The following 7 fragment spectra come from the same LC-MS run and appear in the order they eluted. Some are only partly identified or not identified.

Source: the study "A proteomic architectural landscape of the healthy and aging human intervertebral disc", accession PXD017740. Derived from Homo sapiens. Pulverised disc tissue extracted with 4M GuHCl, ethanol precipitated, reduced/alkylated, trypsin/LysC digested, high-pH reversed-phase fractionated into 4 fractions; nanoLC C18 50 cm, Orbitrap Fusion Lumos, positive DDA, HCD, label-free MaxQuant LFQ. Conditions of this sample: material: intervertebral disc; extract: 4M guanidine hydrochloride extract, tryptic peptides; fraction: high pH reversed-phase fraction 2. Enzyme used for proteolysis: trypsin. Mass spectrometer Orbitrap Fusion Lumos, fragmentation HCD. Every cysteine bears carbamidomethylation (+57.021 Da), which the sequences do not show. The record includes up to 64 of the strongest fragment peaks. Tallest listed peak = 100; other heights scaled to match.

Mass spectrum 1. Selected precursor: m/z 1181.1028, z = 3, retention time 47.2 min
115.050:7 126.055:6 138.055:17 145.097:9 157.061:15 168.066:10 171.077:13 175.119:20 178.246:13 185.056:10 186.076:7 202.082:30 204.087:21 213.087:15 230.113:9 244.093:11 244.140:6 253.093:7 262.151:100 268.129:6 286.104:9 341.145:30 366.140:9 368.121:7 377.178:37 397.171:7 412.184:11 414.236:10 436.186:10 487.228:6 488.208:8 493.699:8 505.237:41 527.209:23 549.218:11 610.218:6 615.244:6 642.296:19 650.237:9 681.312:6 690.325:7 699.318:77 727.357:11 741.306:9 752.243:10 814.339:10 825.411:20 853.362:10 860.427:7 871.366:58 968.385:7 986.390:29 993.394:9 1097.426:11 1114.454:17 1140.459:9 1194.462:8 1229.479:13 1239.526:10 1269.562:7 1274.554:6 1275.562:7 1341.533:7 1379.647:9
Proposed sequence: SNPDQADVDHDFVGDACDSDQDQDGDGHQDSR and an aluminium ion in place of three protons (+23.958 Da), position not fixed by the fragments [weak]
Peak assignments:
115.050 7 ?
126.055 6 ?
138.055 17 ?
145.097 9 ?
157.061 15 ?
168.066 10 ?
171.077 13 ?
175.119 20 y1
178.246 13 ?
185.056 10 b2-17
186.076 7 ?
202.082 30 b2
204.087 21 ?
213.087 15 ?
230.113 9 ?
244.093 11 internal DQ
244.140 6 y2-18
253.093 7 internal DH
262.151 100 y2
268.129 6 ?
286.104 9 ?
341.145 30 ?
366.140 9 ?
368.121 7 internal DHD
377.178 37 y3
397.171 7 ?
412.184 11 ?
414.236 10 ?
436.186 10 y8(2+)
487.228 6 y4-18
488.208 8 y4-17
493.699 8 y9(2+)
505.237 41 y4
527.209 23 ?
549.218 11 y10-17(2+)
610.218 6 ?
615.244 6 y11(2+)
642.296 19 y5
650.237 9 internal PD[Cation:Al]QADV
681.312 6 y6-18
690.325 7 ?
699.318 77 y6
727.357 11 ?
741.306 9 ?
752.243 10 b7
814.339 10 y7
825.411 20 ?
853.362 10 y8-18
860.427 7 ?
871.366 58 y8
968.385 7 y9-18
986.390 29 y9
993.394 9 ?
1097.426 11 y10-17
1114.454 17 y10
1140.459 9 ?
1194.462 8 ?
1229.479 13 y11
1239.526 10 ?
1269.562 7 ?
1274.554 6 ?
1275.562 7 ?
1341.533 7 ?
1379.647 9 ?

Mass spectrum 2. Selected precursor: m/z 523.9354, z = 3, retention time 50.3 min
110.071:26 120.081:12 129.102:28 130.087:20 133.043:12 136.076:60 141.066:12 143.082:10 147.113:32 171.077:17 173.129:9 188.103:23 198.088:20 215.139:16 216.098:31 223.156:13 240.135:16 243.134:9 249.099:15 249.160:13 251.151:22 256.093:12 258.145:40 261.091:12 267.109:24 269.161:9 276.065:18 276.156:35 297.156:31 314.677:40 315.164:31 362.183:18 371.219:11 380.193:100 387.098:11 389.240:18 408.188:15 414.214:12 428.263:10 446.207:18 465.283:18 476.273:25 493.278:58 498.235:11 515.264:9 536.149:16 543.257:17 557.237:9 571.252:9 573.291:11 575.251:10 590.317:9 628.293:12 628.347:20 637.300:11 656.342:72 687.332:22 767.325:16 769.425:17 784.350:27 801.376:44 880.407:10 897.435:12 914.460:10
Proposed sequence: LEHLYLNN[Ammonia-loss]NSIEK [weak] / LEHLYLN[Ammonia-loss]NNSIEK [very weak] / LEHLYLNNN[Ammonia-loss]SIEK [very weak]
Peak assignments for the leading candidate:
110.071 26 immonium H
120.081 12 ?
129.102 28 y1-18
130.087 20 y1-17
133.043 12 ?
136.076 60 immonium Y
141.066 12 ?
143.082 10 ?
147.113 32 y1
171.077 17 ?
173.129 9 ?
188.103 23 ?
198.088 20 ?
215.139 16 a2
216.098 31 ?
223.156 13 internal HL-28
240.135 16 ?
243.134 9 b2
249.099 15 internal EH-18
249.160 13 ?
251.151 22 internal HL
256.093 12 ?
258.145 40 y2-18
261.091 12 ?
267.109 24 internal EH
269.161 9 ?
276.065 18 ?
276.156 35 y2
297.156 31 internal NSI-18
314.677 40 ?
315.164 31 internal NSI
362.183 18 b3-18
371.219 11 ?
380.193 100 b3
387.098 11 ?
389.240 18 y3
408.188 15 ?
414.214 12 internal HLY
428.263 10 ?
446.207 18 ?
465.283 18 a4
476.273 25 y4
493.278 58 b4
498.235 11 ?
515.264 9 ?
536.149 16 ?
543.257 17 internal EHLY
557.237 9 ?
571.252 9 ?
573.291 11 y5-17
575.251 10 ?
590.317 9 y5
628.293 12 ?
628.347 20 a5
637.300 11 ?
656.342 72 b5
687.332 22 y6
767.325 16 ?
769.425 17 b6
784.350 27 y7-17
801.376 44 y7
880.407 10 ?
897.435 12 y8-17
914.460 10 y8

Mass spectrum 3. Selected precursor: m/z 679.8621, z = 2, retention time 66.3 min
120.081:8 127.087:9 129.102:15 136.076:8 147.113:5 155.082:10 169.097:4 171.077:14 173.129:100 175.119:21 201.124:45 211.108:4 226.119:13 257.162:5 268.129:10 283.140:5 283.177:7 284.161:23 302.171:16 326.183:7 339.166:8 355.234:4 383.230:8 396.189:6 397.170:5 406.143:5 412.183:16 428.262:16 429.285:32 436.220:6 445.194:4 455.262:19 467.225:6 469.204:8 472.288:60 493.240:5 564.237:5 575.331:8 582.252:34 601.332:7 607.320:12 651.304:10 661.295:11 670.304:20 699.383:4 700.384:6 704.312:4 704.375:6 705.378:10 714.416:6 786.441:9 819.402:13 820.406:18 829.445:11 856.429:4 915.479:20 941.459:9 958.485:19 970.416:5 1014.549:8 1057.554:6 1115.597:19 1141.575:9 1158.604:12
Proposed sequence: TVTVEDLEPGK[Carbamyl]K [strong]
Peak assignments:
120.081 8 ?
127.087 9 internal PG-28
129.102 15 y1-18
136.076 8 ?
147.113 5 y1
155.082 10 internal PG
169.097 4 ?
171.077 14 ?
173.129 100 a2
175.119 21 ?
201.124 45 b2
211.108 4 ?
226.119 13 ?
257.162 5 ?
268.129 10 ?
283.140 5 ?
283.177 7 ?
284.161 23 b3-18
302.171 16 b3
326.183 7 internal PGK[Carbamyl]
339.166 8 ?
355.234 4 ?
383.230 8 b4-18
396.189 6 ?
397.170 5 ?
406.143 5 ?
412.183 16 ?
428.262 16 ?
429.285 32 ?
436.220 6 ?
445.194 4 internal TVED
455.262 19 y4-17
467.225 6 ?
469.204 8 ?
472.288 60 y4
493.240 5 ?
564.237 5 ?
575.331 8 ?
582.252 34 ?
601.332 7 y5
607.320 12 ?
651.304 10 ?
661.295 11 ?
670.304 20 ?
699.383 4 ?
700.384 6 ?
704.312 4 ?
704.375 6 ?
705.378 10 ?
714.416 6 y6
786.441 9 ?
819.402 13 ?
820.406 18 ?
829.445 11 y7
856.429 4 ?
915.479 20 ?
941.459 9 y8-17
958.485 19 y8
970.416 5 ?
1014.549 8 ?
1057.554 6 y9
1115.597 19 ?
1141.575 9 y10-17
1158.604 12 y10

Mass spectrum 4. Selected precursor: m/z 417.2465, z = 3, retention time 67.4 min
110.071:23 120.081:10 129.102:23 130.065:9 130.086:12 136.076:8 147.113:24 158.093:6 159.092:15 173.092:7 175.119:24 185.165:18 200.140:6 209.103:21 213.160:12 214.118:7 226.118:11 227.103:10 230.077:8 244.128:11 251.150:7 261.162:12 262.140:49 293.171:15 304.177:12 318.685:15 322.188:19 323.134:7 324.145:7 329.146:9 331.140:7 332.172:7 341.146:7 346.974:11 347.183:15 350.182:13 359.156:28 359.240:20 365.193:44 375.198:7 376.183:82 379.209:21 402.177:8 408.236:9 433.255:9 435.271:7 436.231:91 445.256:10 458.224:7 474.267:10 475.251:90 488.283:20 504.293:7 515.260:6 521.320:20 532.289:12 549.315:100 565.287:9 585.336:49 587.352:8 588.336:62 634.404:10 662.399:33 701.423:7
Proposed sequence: NLHALILVNN[Deamidated]K [strong]
Peak assignments:
110.071 23 immonium H
120.081 10 ?
129.102 23 y1-18
130.065 9 ?
130.086 12 y1-17
136.076 8 ?
147.113 24 y1
158.093 6 ?
159.092 15 ?
173.092 7 ?
175.119 24 ?
185.165 18 internal LV-28
200.140 6 a2
209.103 21 internal HA
213.160 12 internal LV
214.118 7 internal VN
226.118 11 ?
227.103 10 ?
230.077 8 internal NN[Deamidated]
244.128 11 y2-18
251.150 7 internal LH
261.162 12 ?
262.140 49 y2
293.171 15 ?
304.177 12 ?
318.685 15 ?
322.188 19 internal LHA
323.134 7 ?
324.145 7 ?
329.146 9 internal VNN[Deamidated]
331.140 7 ?
332.172 7 ?
341.146 7 ?
346.974 11 ?
347.183 15 b3-18
350.182 13 ?
359.156 28 y3-17
359.240 20 ?
365.193 44 b3
375.198 7 ?
376.183 82 y3
379.209 21 ?
402.177 8 ?
408.236 9 a4
433.255 9 ?
435.271 7 internal LHAL
436.231 91 b4
445.256 10 ?
458.224 7 y4-17
474.267 10 ?
475.251 90 y4
488.283 20 ?
504.293 7 ?
515.260 6 ?
521.320 20 a5
532.289 12 b5-17
549.315 100 b5
565.287 9 ?
585.336 49 ?
587.352 8 ?
588.336 62 y5
634.404 10 a6
662.399 33 b6
701.423 7 y6

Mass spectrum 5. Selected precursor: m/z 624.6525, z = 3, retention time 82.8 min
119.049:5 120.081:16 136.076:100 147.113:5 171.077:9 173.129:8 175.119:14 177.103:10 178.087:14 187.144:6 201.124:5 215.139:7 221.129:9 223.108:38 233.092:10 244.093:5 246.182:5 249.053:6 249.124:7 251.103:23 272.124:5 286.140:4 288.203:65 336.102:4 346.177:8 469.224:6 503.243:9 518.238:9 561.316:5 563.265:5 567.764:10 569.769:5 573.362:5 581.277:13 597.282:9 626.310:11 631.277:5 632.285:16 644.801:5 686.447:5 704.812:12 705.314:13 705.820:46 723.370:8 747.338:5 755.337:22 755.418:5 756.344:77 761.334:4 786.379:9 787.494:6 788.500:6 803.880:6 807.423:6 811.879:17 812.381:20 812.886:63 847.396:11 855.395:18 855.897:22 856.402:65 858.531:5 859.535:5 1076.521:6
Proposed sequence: VM[Oxidation]HGIEDSEATLEVVVK [moderate]
Peak assignments:
119.049 5 ?
120.081 16 ?
136.076 100 ?
147.113 5 y1
171.077 9 ?
173.129 8 y3(2+)
175.119 14 ?
177.103 10 ?
178.087 14 ?
187.144 6 ?
201.124 5 ?
215.139 7 ?
221.129 9 ?
223.108 38 ?
233.092 10 ?
244.093 5 ?
246.182 5 y2
249.053 6 ?
249.124 7 ?
251.103 23 ?
272.124 5 ?
286.140 4 ?
288.203 65 ?
336.102 4 ?
346.177 8 ?
469.224 6 ?
503.243 9 ?
518.238 9 ?
561.316 5 ?
563.265 5 ?
567.764 10 ?
569.769 5 ?
573.362 5 y5
581.277 13 ?
597.282 9 ?
626.310 11 ?
631.277 5 ?
632.285 16 ?
644.801 5 ?
686.447 5 y6
704.812 12 ?
705.314 13 ?
705.820 46 b13-18(2+)
723.370 8 ?
747.338 5 ?
755.337 22 ?
755.418 5 ?
756.344 77 ?
761.334 4 ?
786.379 9 ?
787.494 6 y7
788.500 6 ?
803.880 6 ?
807.423 6 ?
811.879 17 ?
812.381 20 ?
812.886 63 ?
847.396 11 ?
855.395 18 ?
855.897 22 ?
856.402 65 ?
858.531 5 y8
859.535 5 y8 13C
1076.521 6 ?

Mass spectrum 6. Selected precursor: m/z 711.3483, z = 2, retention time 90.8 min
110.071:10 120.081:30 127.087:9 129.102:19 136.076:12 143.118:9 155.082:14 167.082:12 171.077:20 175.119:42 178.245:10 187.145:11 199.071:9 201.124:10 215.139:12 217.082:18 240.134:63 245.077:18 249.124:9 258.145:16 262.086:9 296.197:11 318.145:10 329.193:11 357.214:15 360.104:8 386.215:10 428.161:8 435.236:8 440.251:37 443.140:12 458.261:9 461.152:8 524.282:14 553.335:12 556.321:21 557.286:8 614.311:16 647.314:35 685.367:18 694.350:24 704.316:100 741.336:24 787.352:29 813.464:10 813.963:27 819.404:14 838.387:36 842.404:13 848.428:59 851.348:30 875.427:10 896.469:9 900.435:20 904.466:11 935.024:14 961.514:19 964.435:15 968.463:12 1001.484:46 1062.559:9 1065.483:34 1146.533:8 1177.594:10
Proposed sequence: [Carbamyl]-TLVTIM[Oxidation]PQGSCR [strong]
Peak assignments:
110.071 10 ?
120.081 30 ?
127.087 9 ?
129.102 19 ?
136.076 12 ?
143.118 9 ?
155.082 14 ?
167.082 12 ?
171.077 20 ?
175.119 42 y1
178.245 10 ?
187.145 11 ?
199.071 9 ?
201.124 10 ?
215.139 12 ?
217.082 18 ?
240.134 63 b2-18
245.077 18 ?
249.124 9 ?
258.145 16 b2
262.086 9 ?
296.197 11 ?
318.145 10 ?
329.193 11 ?
357.214 15 b3
360.104 8 ?
386.215 10 ?
428.161 8 ?
435.236 8 ?
440.251 37 b4-18
443.140 12 ?
458.261 9 b4
461.152 8 ?
524.282 14 ?
553.335 12 b5-18
556.321 21 ?
557.286 8 ?
614.311 16 ?
647.314 35 ?
685.367 18 ?
694.350 24 ?
704.316 100 y6
741.336 24 ?
787.352 29 y7-64
813.464 10 ?
813.963 27 ?
819.404 14 ?
838.387 36 ?
842.404 13 ?
848.428 59 ?
851.348 30 y7
875.427 10 ?
896.469 9 ?
900.435 20 y8-64
904.466 11 ?
935.024 14 ?
961.514 19 ?
964.435 15 y8
968.463 12 ?
1001.484 46 y9-64
1062.559 9 ?
1065.483 34 y9
1146.533 8 y10-18
1177.594 10 ?

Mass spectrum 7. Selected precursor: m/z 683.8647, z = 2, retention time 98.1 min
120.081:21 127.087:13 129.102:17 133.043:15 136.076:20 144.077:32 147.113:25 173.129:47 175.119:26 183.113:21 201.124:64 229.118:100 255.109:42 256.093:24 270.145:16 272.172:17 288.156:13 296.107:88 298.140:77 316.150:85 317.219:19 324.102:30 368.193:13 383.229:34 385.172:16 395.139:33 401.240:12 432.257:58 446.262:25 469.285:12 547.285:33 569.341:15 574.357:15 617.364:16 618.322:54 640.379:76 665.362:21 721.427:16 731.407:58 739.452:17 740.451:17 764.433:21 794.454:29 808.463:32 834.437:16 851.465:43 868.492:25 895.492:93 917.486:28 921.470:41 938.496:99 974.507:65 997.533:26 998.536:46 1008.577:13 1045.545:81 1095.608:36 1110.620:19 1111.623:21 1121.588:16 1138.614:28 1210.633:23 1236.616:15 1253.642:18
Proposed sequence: IDSLSSFK[Carbamyl]EAVK [strong]
Peak assignments:
120.081 21 immonium F
127.087 13 ?
129.102 17 y1-18
133.043 15 ?
136.076 20 ?
144.077 32 ?
147.113 25 y1
173.129 47 ?
175.119 26 ?
183.113 21 ?
201.124 64 a2
229.118 100 b2
255.109 42 ?
256.093 24 ?
270.145 16 ?
272.172 17 ?
288.156 13 a3
296.107 88 ?
298.140 77 b3-18
316.150 85 b3
317.219 19 y3
324.102 30 ?
368.193 13 ?
383.229 34 ?
385.172 16 ?
395.139 33 ?
401.240 12 ?
432.257 58 ?
446.262 25 y4
469.285 12 ?
547.285 33 ?
569.341 15 ?
574.357 15 ?
617.364 16 y5
618.322 54 y11-18(2+)
640.379 76 ?
665.362 21 ?
721.427 16 ?
731.407 58 ?
739.452 17 ?
740.451 17 ?
764.433 21 y6
794.454 29 ?
808.463 32 ?
834.437 16 y7-17
851.465 43 y7
868.492 25 ?
895.492 93 ?
917.486 28 ?
921.470 41 b8
938.496 99 y8
974.507 65 ?
997.533 26 ?
998.536 46 ?
1008.577 13 ?
1045.545 81 ?
1095.608 36 ?
1110.620 19 ?
1111.623 21 ?
1121.588 16 y10-17
1138.614 28 y10
1210.633 23 ?
1236.616 15 y11-17
1253.642 18 y11